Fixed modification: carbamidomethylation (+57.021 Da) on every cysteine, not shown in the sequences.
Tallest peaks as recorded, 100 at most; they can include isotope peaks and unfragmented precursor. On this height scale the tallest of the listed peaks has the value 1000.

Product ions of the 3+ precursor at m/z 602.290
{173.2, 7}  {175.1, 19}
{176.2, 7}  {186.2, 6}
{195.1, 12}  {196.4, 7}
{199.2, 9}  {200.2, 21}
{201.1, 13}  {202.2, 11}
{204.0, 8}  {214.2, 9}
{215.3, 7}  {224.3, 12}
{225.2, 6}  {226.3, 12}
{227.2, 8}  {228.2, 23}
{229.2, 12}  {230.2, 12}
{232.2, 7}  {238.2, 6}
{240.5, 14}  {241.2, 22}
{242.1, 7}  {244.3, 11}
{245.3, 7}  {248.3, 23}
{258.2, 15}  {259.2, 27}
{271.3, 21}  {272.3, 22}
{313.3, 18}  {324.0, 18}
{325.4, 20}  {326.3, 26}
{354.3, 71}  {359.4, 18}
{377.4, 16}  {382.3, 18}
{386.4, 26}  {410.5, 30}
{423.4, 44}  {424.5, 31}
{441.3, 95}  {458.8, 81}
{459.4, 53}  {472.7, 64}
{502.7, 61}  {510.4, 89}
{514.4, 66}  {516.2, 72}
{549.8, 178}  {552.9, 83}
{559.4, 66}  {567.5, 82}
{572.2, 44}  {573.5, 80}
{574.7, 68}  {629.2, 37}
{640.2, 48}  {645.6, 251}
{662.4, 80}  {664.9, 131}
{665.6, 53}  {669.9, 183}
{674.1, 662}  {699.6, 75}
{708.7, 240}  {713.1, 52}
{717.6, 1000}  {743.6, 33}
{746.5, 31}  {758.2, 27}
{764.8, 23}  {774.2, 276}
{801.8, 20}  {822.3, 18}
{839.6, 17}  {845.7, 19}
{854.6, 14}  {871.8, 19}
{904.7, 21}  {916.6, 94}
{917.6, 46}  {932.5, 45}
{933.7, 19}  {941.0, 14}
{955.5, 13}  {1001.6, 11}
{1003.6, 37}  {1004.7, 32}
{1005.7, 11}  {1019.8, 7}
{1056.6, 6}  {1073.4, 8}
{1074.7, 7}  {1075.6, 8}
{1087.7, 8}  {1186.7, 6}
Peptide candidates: {"EEISGSGTQPGGAKEETK": 0.99}
Modified residues: none; Formula: C73H121N21O32; Calculated monoisotopic mass: 1803.8487 Da; Share of listed intensity explained: 58%; Order taken from the database: S6-G7, T8-Q9, G11-E16, T17-K18
Interpreted peaks:
241.2 b2-H2O
248.3 y2
259.2 b2
354.3 b3-H2O
410.5 y8++
441.3 b4-H2O
458.8 y9++
510.4 y16-H2O+++
516.2 b5
573.5 y11++
645.6 y13++
664.9 y14-H2O++
674.1 y14++
708.7 y15-H2O++ or y15-NH3++
717.6 y15++
774.2 y16++
916.6 y9
917.6 y9 isotope

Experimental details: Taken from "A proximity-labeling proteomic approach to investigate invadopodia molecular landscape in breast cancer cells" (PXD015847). Derived from Homo sapiens. Conditions of this sample: strain: MDA-MB-231; material: cells; extract: avidin pulldown of biotinylated proteins. Protease used: trypsin. Instrument: LTQ Orbitrap Velos. The fragment scans are low resolution (about ±0.5 m/z).